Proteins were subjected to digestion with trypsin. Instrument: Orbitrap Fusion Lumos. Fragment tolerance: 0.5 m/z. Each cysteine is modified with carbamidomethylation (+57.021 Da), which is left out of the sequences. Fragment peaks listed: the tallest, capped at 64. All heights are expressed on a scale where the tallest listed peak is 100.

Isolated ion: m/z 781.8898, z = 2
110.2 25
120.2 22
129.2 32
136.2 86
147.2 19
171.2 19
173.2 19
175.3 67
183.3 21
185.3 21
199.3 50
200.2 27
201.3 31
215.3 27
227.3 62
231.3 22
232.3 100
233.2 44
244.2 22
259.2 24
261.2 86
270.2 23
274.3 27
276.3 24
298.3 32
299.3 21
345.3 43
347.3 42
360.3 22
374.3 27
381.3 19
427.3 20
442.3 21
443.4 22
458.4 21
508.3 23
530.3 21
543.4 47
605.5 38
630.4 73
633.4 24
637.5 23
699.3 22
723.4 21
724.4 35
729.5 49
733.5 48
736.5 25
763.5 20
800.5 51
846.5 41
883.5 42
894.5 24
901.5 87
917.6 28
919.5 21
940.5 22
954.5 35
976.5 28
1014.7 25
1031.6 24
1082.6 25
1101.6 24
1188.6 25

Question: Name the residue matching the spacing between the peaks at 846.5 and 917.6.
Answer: The gap comes to 71.1. The residue that fits is alanine (A), residue mass 71.0.

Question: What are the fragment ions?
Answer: 175.3 -> y1 +R, 274.3 -> y2 +V, 345.3 -> y3 +A, 458.4 -> y4 +I, 605.5 -> y5 +F, 733.5 -> y6 +Q, 846.5 -> y7 +L, 917.6 -> y8 +A, 1031.6 -> y9 +N, 259.2 -> b2 +EE, 360.3 -> b3 +T, 1014.7 -> y9-NH3, 699.3 -> b7-H2O, 940.5 -> b9-H2O, 231.3 -> a2, 120.2 -> imm. F

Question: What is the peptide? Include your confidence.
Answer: {"EETGDNALQFIAVR": 0.99}

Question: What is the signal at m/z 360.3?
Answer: m/z: 360.3 | Ion: b3 | Description: the first 3 residues (EET), charge 1+